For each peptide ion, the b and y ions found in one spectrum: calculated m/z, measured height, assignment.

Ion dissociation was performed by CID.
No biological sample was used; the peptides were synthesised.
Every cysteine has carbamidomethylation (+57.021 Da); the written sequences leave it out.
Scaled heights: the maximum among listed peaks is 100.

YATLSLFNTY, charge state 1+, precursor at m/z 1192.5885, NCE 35
449.2395 2% b(4)+
536.2715 1% b(5)+
544.2402 2% y(4)+
649.3555 9% b(6)+
657.3243 5% y(5)+
744.3563 9% y(6)+
796.4240 16% b(7)+
857.4404 9% y(7)+
910.4669 20% b(8)+
958.4880 13% y(8)+
1011.5146 100% b(9)+
1029.5251 2% y(9)+

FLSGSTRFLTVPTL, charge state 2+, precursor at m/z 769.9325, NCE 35
233.1496 1% y(2)+
330.2024 45% y(3)+
429.2708 4% y(4)+
530.3184 2% y(5)+
596.3402 4% y(11)++
605.3350 2% b(11)++
704.3852 3% b(13)++
749.3940 2% b(7)+
896.4625 1% b(8)+
1009.5466 9% b(9)+
1110.5942 8% b(10)+
1191.6732 2% y(11)+
1209.6626 100% b(11)+

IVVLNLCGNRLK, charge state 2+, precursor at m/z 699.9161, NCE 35
213.1598 13% b(2)+
260.1969 5% y(2)+
312.2282 21% b(3)+
416.2980 6% y(3)+
425.3122 11% b(4)+
430.7422 4% y(7)++
487.7636 7% y(8)++
530.3409 6% y(4)+
539.3552 12% b(5)+
544.3057 42% y(9)++
570.3214 22% b(10)++
587.3624 36% y(5)+
593.8399 100% y(10)++
626.8633 21% b(11)++
643.3741 29% y(11)++
652.4392 11% b(6)+
747.3930 48% y(6)+
812.4698 4% b(7)+
860.4771 32% y(7)+
869.4913 4% b(8)+
974.5200 55% y(8)+
983.5342 1% b(9)+
1087.6041 32% y(9)+
1139.6354 16% b(10)+
1186.6725 18% y(10)+
1252.7195 16% b(11)+

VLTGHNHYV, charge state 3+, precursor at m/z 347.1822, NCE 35
213.1598 9% b(2)+
281.1496 2% y(2)+
335.1588 5% y(5)++
363.6695 1% y(6)++
380.1985 2% b(7)++
414.1934 100% y(7)++
461.7301 24% b(8)++
470.7354 56% y(8)++

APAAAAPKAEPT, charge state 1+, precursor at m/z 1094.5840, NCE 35
382.2085 4% b(5)+
453.2456 10% b(6)+
550.2984 1% b(7)+
642.3457 41% y(6)+
678.3933 4% b(8)+
713.3828 7% y(7)+
749.4304 15% b(9)+
784.4199 3% y(8)+
855.4570 6% y(9)+
878.4730 100% b(10)+
926.4942 7% y(10)+
975.5258 3% b(11)+

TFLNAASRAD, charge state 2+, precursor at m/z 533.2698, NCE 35
205.0819 11% y(2)+
249.1234 53% b(2)+
260.1297 3% y(5)++
295.6483 1% y(6)++
352.6697 2% y(7)++
361.1830 15% y(3)+
362.2074 20% b(3)+
409.2118 21% y(8)++
431.2325 36% b(8)++
448.2150 42% y(4)+
466.7511 84% b(9)++
476.2504 31% b(4)+
482.7460 9% y(9)++
519.2521 100% y(5)+
547.2875 20% b(5)+
590.2892 41% y(6)+
618.3246 21% b(6)+
704.3322 78% y(7)+
705.3566 30% b(7)+
817.4163 92% y(8)+
861.4577 31% b(8)+
932.4948 4% b(9)+

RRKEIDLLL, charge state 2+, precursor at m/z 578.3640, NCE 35
245.1860 1% y(2)+
285.6772 3% b(4)++
313.2095 1% b(2)+
342.2192 6% b(5)++
399.7327 100% b(6)++
441.3045 3% b(3)+
456.2747 10% b(7)++
512.8167 26% b(8)++
570.3470 18% b(4)+
798.4581 2% b(6)+
843.5186 1% y(7)+

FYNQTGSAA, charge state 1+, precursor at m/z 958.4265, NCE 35
406.1932 1% y(5)+
534.2518 4% y(6)+
553.2405 21% b(4)+
648.2947 19% y(7)+
654.2882 31% b(5)+
711.3097 12% b(6)+
798.3417 30% b(7)+
869.3788 100% b(8)+

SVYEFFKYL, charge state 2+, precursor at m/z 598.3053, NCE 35
187.1077 8% b(2)+
295.1652 45% y(2)+
350.1711 10% b(3)+
359.2021 2% y(5)++
423.2602 31% y(3)+
423.7234 5% y(6)++
451.2263 6% b(7)++
479.2137 20% b(4)+
505.2551 98% y(7)++
532.7580 100% b(8)++
554.7893 5% y(8)++
570.3286 45% y(4)+
626.2820 15% b(5)+
717.3970 46% y(5)+
773.3505 30% b(6)+
846.4396 24% y(6)+
901.4454 41% b(7)+
1009.5029 55% y(7)+
1064.5088 26% b(8)+

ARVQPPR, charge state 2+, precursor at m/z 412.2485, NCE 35
175.1190 34% y(1)+
249.1452 3% y(4)++
272.1717 11% y(2)+
276.6663 6% b(5)++
298.6794 11% y(5)++
325.1927 6% b(6)++
327.2139 20% b(3)+
369.2245 23% y(3)+
376.7299 11% y(6)++
455.2725 11% b(4)+
497.2831 54% y(4)+
552.3253 100% b(5)+
596.3515 20% y(5)+
649.3780 17% b(6)+

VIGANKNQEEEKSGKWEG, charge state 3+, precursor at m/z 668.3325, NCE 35
213.1598 2% b(2)+
270.1812 1% b(3)+
391.1612 2% y(3)+
396.2060 2% y(7)++
460.7273 2% y(8)++
477.7538 2% b(9)++
519.2562 1% y(4)+
525.2485 2% y(9)++
542.2751 2% b(10)++
576.2776 4% y(5)+
583.3562 2% b(6)+
589.7698 3% y(10)++
606.7964 1% b(11)++
653.7991 2% y(11)++
710.8206 3% y(12)++
714.3599 2% b(13)++
742.8706 2% b(14)++
774.8681 3% y(13)++
791.4046 3% y(7)+
806.9181 10% b(15)++
831.8895 10% y(14)++
867.4081 2% y(15)++
895.9188 100% y(16)++
899.9578 6% b(16)++
920.4472 2% y(8)+
952.4609 4% y(17)++
954.5003 2% b(9)+
1049.4899 2% y(9)+
1083.5430 2% b(10)+